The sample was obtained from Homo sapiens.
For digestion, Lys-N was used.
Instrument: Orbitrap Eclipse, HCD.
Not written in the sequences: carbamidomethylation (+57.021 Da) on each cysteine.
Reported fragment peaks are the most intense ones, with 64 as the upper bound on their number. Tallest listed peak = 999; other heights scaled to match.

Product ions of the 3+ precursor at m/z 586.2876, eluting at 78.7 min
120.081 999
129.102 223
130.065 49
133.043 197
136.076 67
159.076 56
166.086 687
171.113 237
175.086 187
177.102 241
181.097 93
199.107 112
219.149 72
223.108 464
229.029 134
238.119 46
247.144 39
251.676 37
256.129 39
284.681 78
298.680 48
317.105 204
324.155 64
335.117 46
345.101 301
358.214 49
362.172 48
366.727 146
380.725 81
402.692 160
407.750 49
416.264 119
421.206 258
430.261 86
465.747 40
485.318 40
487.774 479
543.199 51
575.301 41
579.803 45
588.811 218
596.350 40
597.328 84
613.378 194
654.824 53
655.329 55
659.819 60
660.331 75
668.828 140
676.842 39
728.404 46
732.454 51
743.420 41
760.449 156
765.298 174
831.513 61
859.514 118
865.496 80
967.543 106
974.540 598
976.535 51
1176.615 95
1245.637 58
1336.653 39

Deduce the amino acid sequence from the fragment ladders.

A precursor at m/z 586.2876 with charge 3+ means a neutral mass of 1755.841 Da.

y ions, from the C-terminus, starting at water plus a proton (19.018):
y1 166.086: +147.068 = F
y2 223.108: +57.022 = G
y3 324.155: +101.047 = T
y4 421.206: +97.051 = P
What remains between the final y ion and the whole peptide (MH+)? 1335.64 = a gap of unknown composition

b-ion ladder, read starting at the N-terminus, from a single proton (1.007):
b? 485.318: +484.311 = a gap of unknown composition
b? 613.378: +128.060 = Q
b? 760.449: +147.071 = F
b? 859.514: +99.065 = V
b? 974.540: +115.026 = D
b? 1176.615: +202.075 = a gap (could be A + M, or D + S, in either order)
b? 1336.653: +160.038 = C(+57.02)

Combined: <gap 484.311>QFVD<gap 202.075>CPTGF. These steps give only the mass of each gap.

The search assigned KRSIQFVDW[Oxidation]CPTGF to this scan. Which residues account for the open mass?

484.311 Da is KRSI, whose residues add up to 484.312.
202.075 Da is W[Oxidation], whose residues add up to 202.074.
Whole peptide: calculated 1755.840 Da, measured 1755.841.

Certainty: probable, 90%
Fragment annotation: {"120.08": "F immonium", "166.09": "y(1)", "974.54": "b(8)", "487.77": "b(8) 2+", "223.11": "y(2)", "421.21": "y(4)", "171.11": "int. PT-CO", "588.81": "b(9) 2+", "133.04": "C(cam) immonium", "613.38": "b(5)", "765.30": "y(6)-H2O", "760.45": "b(6)", "668.83": "b(10) 2+", "859.51": "b(7)", "199.11": "int. PT", "1176.62": "b(9)", "181.10": "int. PT-H2O", "430.26": "b(7) 2+", "380.73": "b(6) 2+", "219.15": "int. FV-CO", "324.16": "y(3)", "831.51": "a(7)", "659.82": "b(10)-H2O 2+", "159.08": "int. TG", "732.45": "a(6)", "298.68": "b(5)-NH3 2+", "362.17": "int. FVD", "238.12": "int. PTG-H2O", "579.80": "b(9)-H2O 2+", "743.42": "b(6)-NH3", "485.32": "b(4)", "596.35": "b(5)-NH3", "1336.65": "b(10)", "247.14": "int. FV", "256.13": "int. PTG"}